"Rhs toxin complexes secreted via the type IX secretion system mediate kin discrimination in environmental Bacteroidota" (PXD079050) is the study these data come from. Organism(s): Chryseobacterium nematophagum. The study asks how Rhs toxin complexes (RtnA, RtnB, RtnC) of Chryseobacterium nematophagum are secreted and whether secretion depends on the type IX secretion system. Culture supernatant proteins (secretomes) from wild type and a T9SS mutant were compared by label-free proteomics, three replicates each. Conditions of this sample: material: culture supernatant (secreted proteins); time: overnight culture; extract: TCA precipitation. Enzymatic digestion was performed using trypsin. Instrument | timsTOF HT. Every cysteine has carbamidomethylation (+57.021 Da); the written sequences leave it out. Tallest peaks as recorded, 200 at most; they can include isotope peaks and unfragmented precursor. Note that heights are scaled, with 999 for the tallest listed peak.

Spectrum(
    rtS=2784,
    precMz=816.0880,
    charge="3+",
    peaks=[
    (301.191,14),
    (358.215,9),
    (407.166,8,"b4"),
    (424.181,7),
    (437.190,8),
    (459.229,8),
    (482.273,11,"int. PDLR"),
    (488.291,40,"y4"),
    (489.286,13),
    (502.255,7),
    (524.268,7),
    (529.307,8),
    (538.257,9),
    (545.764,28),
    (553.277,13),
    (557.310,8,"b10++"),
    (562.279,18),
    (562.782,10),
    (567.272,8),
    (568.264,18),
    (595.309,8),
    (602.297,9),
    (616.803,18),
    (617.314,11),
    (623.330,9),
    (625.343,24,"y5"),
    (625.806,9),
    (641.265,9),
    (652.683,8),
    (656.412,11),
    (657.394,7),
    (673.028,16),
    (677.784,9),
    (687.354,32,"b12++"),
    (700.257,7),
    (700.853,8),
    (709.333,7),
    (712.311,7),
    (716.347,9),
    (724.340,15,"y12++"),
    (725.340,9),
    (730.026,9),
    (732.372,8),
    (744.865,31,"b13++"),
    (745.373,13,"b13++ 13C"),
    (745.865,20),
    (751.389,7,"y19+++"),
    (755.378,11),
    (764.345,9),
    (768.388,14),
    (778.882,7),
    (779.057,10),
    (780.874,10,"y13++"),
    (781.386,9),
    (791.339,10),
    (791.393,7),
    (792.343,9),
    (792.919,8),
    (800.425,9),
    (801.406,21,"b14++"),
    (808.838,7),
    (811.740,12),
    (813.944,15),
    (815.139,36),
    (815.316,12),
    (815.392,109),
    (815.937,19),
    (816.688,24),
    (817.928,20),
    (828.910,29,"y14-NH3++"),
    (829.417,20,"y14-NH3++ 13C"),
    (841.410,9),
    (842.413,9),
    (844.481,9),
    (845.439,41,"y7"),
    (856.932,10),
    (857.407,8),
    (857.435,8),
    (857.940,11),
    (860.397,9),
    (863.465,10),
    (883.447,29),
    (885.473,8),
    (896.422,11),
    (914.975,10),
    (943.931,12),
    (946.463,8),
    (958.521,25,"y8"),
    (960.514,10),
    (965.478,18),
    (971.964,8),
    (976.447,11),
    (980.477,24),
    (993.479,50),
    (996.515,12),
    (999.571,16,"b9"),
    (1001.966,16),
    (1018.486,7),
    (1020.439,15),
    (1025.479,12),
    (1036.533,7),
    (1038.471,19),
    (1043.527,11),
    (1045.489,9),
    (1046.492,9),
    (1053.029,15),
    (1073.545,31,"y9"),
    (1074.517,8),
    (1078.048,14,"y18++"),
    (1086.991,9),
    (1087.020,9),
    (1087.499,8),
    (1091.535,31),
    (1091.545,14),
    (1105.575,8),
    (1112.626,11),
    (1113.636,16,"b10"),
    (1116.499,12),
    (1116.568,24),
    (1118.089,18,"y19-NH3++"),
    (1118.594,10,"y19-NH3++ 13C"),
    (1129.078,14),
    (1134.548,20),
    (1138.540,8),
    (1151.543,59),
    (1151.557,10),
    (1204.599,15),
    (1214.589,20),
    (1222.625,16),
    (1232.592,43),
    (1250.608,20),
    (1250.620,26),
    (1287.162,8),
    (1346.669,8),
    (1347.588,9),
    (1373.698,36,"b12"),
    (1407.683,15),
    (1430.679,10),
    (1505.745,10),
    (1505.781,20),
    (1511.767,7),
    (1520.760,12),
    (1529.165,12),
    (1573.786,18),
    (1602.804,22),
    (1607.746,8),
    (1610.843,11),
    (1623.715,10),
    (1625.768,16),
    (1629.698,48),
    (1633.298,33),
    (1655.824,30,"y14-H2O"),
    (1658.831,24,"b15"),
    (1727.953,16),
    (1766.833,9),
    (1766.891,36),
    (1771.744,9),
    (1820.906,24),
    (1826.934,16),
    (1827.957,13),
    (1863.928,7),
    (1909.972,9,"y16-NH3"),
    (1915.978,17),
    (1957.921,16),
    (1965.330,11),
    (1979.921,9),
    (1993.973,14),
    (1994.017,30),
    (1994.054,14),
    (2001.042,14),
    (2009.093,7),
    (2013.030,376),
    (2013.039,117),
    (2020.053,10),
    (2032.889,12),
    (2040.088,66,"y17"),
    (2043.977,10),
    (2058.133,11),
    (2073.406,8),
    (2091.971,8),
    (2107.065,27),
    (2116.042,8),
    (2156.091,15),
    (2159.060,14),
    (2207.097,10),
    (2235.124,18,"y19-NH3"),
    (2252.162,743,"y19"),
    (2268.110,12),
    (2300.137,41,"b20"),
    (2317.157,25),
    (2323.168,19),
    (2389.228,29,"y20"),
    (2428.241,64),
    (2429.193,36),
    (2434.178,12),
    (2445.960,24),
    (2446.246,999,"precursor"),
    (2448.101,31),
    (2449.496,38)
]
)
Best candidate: GHPDLRPILNMEDLGYHPMLK [confident, 99%]
PTMs: none
Chemical formula: C109H172N30O30S2
Monoisotopic mass: 2445.2297 Da
Intensity explained: 45%
Backbone bonds with an ion: 14 of 20
Protein's organism: Chryseobacterium nematophagum
Observed mass: 2445.242 Da